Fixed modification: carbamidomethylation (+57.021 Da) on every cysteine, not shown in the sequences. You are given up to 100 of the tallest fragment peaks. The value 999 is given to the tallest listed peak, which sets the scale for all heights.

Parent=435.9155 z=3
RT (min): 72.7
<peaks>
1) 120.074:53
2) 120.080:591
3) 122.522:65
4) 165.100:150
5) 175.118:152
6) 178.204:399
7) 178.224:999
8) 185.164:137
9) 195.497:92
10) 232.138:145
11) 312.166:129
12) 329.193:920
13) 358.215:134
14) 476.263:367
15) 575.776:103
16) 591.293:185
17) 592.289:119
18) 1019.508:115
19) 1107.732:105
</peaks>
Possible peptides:
1. LVK(gg)LFDFPGR, very strong
Elemental formula: C62H96N16O15 | Theoretical neutral mass: 1304.7241 Da | Share of listed intensity explained: 56% | Bonds covered: 5 of 9 | Source protein: Protein RCC2 (RCC2, Q9P258) | Location: 375-384 | Species: Homo sapiens | Measured neutral mass: 1304.725 Da | Residues whose order the peaks leave open: L1-F5
Ions assigned: 175.118 [y1], 232.138 [y2], 329.193 [y3], 165.100 [y3++], 476.263 [y4], 591.293 [y5], 312.166 [y3-NH3], 185.164 [a2], 120.080 [imm(F)]

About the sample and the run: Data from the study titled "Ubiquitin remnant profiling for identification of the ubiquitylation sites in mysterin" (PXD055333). The sample analysed here came from Homo sapiens. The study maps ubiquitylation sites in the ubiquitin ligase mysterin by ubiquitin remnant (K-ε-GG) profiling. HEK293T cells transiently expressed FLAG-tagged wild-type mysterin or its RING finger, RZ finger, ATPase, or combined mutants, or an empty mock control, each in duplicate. Digest: trypsin. Acquired on Orbitrap Fusion Lumos with HCD.